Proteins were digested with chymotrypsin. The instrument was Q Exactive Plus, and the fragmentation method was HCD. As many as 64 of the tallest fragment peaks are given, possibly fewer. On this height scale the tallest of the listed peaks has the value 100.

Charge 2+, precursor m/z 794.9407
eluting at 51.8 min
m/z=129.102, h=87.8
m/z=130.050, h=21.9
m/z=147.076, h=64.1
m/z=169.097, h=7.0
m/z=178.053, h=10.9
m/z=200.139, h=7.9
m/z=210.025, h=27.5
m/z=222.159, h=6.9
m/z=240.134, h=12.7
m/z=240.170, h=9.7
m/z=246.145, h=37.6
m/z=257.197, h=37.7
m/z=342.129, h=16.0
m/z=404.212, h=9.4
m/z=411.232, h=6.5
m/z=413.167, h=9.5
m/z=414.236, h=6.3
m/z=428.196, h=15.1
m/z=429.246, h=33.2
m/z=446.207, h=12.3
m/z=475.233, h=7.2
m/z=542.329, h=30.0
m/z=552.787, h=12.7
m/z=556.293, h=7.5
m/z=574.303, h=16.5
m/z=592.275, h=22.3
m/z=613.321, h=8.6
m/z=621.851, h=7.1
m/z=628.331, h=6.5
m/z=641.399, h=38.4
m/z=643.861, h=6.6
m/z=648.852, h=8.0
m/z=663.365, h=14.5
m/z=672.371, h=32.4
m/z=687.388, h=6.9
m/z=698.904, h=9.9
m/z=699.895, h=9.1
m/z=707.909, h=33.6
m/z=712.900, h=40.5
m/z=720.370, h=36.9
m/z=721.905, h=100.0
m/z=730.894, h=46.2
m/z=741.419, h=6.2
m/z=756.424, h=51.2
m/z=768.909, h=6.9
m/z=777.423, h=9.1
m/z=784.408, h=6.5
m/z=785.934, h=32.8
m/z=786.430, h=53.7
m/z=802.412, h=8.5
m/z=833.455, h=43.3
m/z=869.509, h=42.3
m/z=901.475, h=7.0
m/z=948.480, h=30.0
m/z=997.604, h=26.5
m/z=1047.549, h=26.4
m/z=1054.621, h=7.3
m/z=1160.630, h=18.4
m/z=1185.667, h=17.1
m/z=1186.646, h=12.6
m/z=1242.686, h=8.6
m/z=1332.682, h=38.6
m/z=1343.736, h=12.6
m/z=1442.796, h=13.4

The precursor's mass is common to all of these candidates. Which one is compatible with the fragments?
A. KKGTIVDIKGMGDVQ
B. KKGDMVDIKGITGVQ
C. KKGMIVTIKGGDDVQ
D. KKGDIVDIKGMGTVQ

(D)

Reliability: 99%
Ions assigned:
y1-NH3	130.05
y1	147.08
b2-NH3	240.17
y2	246.15
b2	257.20
y4	404.21
b4-H2O	411.23
internal KGDI	414.24
b4	429.25
b5	542.33
y6	592.28
b12 2+	621.85
b6	641.40
b13-H2O 2+	663.37
b13 2+	672.37
b14-H2O 2+	712.90
y7	720.37
b14 2+	721.91
y14 2+	730.89
b7	756.42
precursor-H2O 2+	785.93
precursor-NH3 2+	786.43
y8	833.46
b8	869.51
y9	948.48
b9	997.60
y10	1047.55
b10	1054.62
y11	1160.63
b11	1185.67
b12	1242.69
y13	1332.68
b13	1343.74
b14	1442.80